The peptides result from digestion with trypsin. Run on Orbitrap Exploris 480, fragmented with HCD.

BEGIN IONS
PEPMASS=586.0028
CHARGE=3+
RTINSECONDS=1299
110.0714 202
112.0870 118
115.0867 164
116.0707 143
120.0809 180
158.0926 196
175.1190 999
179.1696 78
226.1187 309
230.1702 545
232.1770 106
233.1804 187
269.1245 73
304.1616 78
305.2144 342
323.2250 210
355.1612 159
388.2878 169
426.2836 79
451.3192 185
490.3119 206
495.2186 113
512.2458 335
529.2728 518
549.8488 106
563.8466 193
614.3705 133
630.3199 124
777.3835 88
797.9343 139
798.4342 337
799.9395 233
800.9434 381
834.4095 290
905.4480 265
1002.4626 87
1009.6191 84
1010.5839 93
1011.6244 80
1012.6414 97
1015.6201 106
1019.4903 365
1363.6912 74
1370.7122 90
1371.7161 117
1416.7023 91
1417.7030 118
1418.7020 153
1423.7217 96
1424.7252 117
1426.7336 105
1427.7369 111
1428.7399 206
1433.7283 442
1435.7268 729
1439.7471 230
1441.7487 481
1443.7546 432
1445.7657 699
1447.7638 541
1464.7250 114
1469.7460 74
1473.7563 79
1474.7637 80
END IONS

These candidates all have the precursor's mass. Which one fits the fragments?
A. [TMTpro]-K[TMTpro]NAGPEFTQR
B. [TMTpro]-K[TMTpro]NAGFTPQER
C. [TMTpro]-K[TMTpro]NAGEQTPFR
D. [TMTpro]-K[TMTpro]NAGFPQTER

Final answer: B, [TMTpro]-K[TMTpro]NAGFTPQER. Matched ions (b and y): 7 for A, 12 for B, 7 for C and 10 for D.

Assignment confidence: 99%
Peaks accounted for: y1 (175.12); y2 (304.16); y4 (529.27); y5 (630.32); y6 (777.38); y7 (834.41); y8 (905.45); y9 (1019.49); b2 2+ (426.28); b4 2+ (490.31); b5 2+ (563.85); b6 2+ (614.37); y1-NH3 (158.09); y4-NH3 (512.25); y9-NH3 (1002.46); internal PQE (355.16); immonium R-NH3 (112.09); immonium F (120.08); intact tag (305.21)